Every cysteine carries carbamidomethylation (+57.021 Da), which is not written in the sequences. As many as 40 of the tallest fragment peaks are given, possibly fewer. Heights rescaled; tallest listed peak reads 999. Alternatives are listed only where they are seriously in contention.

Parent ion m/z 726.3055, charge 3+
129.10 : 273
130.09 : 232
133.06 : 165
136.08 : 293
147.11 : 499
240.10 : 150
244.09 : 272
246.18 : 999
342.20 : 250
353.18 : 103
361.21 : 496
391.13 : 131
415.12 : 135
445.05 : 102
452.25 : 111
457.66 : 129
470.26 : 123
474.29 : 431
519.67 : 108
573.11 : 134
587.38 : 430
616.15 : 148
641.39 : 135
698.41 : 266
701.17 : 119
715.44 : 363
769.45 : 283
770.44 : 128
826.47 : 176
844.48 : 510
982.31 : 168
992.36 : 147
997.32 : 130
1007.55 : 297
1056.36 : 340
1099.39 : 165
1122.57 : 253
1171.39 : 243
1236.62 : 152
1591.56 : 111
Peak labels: none
Sequence: no confident match
Measured neutral mass: 2175.895 Da

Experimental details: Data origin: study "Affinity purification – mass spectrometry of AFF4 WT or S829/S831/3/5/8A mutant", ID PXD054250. Material from Homo sapiens was analysed. The sample was digested using trypsin. Acquisition instrument: Orbitrap Fusion Lumos. The peak lists were processed by MaxQuant, which moves fragments of known charge to their 1+ m/z.